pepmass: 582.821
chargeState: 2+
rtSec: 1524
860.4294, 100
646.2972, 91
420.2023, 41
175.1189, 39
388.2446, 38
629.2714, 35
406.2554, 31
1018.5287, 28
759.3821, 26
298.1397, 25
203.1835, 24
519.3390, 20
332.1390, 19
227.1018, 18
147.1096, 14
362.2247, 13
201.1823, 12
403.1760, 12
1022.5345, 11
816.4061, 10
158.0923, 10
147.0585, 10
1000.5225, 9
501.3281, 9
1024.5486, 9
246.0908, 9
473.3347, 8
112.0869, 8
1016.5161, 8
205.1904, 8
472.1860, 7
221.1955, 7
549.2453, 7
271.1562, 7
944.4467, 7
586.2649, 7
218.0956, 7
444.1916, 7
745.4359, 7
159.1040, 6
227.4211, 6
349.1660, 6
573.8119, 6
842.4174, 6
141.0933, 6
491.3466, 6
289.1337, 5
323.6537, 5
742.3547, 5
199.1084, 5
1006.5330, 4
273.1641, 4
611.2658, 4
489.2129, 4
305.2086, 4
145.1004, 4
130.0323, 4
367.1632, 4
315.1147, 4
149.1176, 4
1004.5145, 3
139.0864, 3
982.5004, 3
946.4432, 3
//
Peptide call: (itraq8)-TIPEAC(pam)R
Assignment confidence: probable
Could also be: nothing close
Modified residues: an iTRAQ 8-plex tag on the N-terminus and propionamide on C6; Formula: C42[13C]7H85N14[15N]O15S; Protein: Fibulin-5 (FBLN5, A0A8C2PBW8); Position in protein: 61-67; Protein's organism: Capra hircus; Neutral mass: 1163.627 Da
Peak assignments:
y5 646.2972
y3 420.2023
y1 175.1189
y5-17 629.2714
b1 406.2554
y6 759.3821
internal PEA 298.1397
b2 519.3390
y2-17 332.1390
internal PE 227.1018
y3-17 403.1760
y1-17 158.0923
b2-18 501.3281
internal AC(pam) 246.0908
Imm-R-17 112.0869
internal PEAC(pam) 472.1860
y4 549.2453
internal AC(pam)-28 218.0956
b4 745.4359
y2 349.1660
parent-18(2+) 573.8119
a2 491.3466
y5(2+) 323.6537
y6-17 742.3547
internal PE-28 199.1084

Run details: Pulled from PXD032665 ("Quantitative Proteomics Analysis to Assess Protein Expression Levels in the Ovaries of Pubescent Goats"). Organism(s): Capra hircus. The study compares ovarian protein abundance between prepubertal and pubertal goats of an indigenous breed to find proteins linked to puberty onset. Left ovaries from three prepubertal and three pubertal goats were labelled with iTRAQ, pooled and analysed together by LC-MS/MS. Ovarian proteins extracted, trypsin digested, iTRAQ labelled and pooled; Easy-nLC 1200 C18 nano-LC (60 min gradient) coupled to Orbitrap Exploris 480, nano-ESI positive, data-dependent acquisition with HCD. Recorded for this sample: strain: Anhui white goat; material: ovary; itraq mix: prepubertal and pubertal ovaries. The enzyme used for digestion was trypsin.